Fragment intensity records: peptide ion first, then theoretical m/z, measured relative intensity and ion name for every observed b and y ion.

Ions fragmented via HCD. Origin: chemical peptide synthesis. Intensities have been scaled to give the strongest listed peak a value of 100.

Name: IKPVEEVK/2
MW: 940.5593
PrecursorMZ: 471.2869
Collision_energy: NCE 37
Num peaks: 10
147.113 15 y1
242.186 11 b2
246.181 27 y2
350.697 18 y6²⁺
375.224 12 y3
414.745 6 y7²⁺
504.266 29 y4
603.335 15 y5
700.388 100 y6
828.483 2 y7

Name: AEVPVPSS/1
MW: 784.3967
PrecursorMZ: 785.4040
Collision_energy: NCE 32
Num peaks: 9
193.082 2 y2
201.087 16 b2
290.135 100 y3
300.155 13 b3
389.203 2 y4
397.208 23 b4
486.256 11 y5
496.277 5 b5
585.324 2 y6

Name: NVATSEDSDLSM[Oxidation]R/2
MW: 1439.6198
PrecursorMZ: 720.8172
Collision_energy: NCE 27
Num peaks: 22
175.119 4 y1
214.119 91 b2
285.156 43 b3
322.154 4 y2
386.203 17 b4
409.186 14 y3
473.235 2 b5
522.270 11 y4
528.219 6 y9²⁺
578.743 3 y10²⁺
602.278 2 b6
614.262 10 y11²⁺
637.297 7 y5
663.796 2 y12²⁺
717.305 2 b7
724.329 20 y6
839.356 27 y7
919.364 2 b9
968.399 25 y8
1055.431 55 y9
1156.479 75 y10
1227.516 100 y11

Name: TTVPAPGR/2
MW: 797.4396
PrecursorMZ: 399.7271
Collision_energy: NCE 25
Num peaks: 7
203.103 11 b2
249.145 24 y5²⁺
298.679 8 y6²⁺
329.193 5 y3
400.230 5 y4
497.283 100 y5
596.352 11 y6

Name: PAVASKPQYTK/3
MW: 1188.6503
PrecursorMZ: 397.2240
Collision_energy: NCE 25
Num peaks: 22
147.113 10 y1
169.097 56 b2
248.160 6 y2
268.166 15 b3
277.668 2 b6²⁺
318.671 29 y5²⁺
326.195 1 b7²⁺
339.203 7 b4
382.719 5 y6²⁺
411.224 8 y3
426.235 20 b5
461.753 64 y8²⁺
471.756 1 b9²⁺
511.287 100 y9²⁺
522.280 1 b10²⁺
539.282 4 y4
546.806 85 y10²⁺
554.330 3 b6
636.335 63 y5
764.430 6 y6
851.462 18 y7
922.499 22 y8

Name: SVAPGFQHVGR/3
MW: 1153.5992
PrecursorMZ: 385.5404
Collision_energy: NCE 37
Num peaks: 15
175.119 58 y1
187.108 99 b2
232.140 45 y2
234.638 18 y4²⁺
258.145 5 b3
298.667 3 y5²⁺
331.209 52 y3
372.201 6 y6²⁺
400.712 29 y7²⁺
449.238 28 y8²⁺
468.268 100 y4
596.326 50 y5
743.395 33 y6
800.416 99 y7
897.469 6 y8

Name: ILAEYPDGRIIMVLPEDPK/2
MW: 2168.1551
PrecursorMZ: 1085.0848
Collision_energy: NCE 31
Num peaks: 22
147.113 7 y1
227.175 4 b2
244.166 100 y2
298.213 3 b3
359.193 4 y3
427.255 4 b4
585.288 32 y5
684.389 4 y12²⁺
686.868 2 b12²⁺
687.371 2 b6
698.372 7 y6
790.429 2 y14²⁺
871.961 6 y15²⁺
928.481 2 y8
972.001 2 y17²⁺
1241.689 2 b11
1367.771 2 y12
1372.729 3 b12
1471.798 7 b13
1579.851 1 y14
1584.882 11 b14
1926.004 8 b17

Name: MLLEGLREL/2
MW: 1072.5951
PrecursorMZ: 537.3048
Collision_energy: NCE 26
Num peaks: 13
132.102 2 y1
245.132 58 b2
358.216 13 b3
415.243 13 y7²⁺
417.246 5 y3
471.785 4 y8²⁺
487.258 5 b4
530.330 4 y4
587.351 45 y5
716.394 55 y6
813.465 3 b7
829.478 100 y7
942.562 15 y8

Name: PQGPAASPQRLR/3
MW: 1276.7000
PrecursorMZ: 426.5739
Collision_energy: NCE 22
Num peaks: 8
175.119 1 y1
226.119 19 b2
283.140 3 b3
414.246 1 y7²⁺
449.764 1 y8²⁺
498.291 11 y9²⁺
526.802 100 y10²⁺
590.831 35 y11²⁺

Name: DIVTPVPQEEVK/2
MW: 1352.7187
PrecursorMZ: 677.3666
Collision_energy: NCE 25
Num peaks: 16
147.113 2 y1
229.118 52 b2
246.181 2 y2
328.187 40 b3
365.193 2 y6²⁺
429.234 40 b4
463.253 33 y8²⁺
513.777 30 y9²⁺
526.287 1 b5
563.311 2 y10²⁺
625.356 2 b6
729.378 36 y6
828.446 3 y7
925.499 100 y8
1026.547 36 y9
1125.615 10 y10

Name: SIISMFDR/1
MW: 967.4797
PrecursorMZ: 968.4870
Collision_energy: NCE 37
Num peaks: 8
175.119 100 y1
201.123 32 b2
290.146 3 y2
314.207 14 b3
401.239 19 b4
437.214 7 y3
568.255 4 y4
655.287 6 y5

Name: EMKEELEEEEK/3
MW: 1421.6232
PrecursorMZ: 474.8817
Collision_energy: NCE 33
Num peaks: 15
147.113 59 y1
261.090 1 b2
276.155 60 y2
388.687 4 y6²⁺
389.185 5 b3
405.198 29 y3
518.228 7 b4
534.241 84 y4
581.777 12 y9²⁺
647.271 19 b5
663.283 100 y5
760.355 2 b6
776.367 13 y6
905.410 4 y7
1034.452 6 y8